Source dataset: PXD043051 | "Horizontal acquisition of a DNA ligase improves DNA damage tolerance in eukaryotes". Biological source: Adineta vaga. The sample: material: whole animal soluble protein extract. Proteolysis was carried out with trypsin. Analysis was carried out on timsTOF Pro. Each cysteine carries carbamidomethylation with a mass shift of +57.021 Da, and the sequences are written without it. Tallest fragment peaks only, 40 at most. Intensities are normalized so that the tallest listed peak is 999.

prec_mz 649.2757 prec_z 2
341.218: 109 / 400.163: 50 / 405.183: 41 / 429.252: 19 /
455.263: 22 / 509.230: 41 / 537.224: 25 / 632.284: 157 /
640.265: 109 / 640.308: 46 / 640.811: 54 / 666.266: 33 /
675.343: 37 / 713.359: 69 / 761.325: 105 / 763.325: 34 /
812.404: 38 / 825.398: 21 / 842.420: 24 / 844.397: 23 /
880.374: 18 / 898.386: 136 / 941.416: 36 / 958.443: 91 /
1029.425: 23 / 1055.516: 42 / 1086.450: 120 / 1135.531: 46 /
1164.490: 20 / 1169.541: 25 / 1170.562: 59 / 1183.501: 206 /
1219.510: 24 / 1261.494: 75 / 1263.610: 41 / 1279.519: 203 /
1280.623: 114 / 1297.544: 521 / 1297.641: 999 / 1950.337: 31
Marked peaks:
mz,ion
400.163,b4+
509.230,a5+
537.224,b5+
632.284,y5+
640.265,precursor-H2O++
666.266,b6+
761.325,y6+
763.325,b7+
880.374,y7-H2O+
898.386,y7+
1029.425,y8+
1086.450,y9+
1183.501,y10+
1297.544,precursor+
Interpretation: NPGMHEPECAR (99%)
Explained intensity: 41%
Cleavages seen: 7 of 10
Neutral mass: 1296.537 Da
Residues the ladder does not order: E8-R11
Probable co-eluting peptide: KDNVQQMNPPK/2 at m/z 649.83, with y3+ 341.218, y4+ 455.263, b6+ 713.359, y7+ 842.420, b7+ 844.397, b8+ 958.443, y10+ 1170.562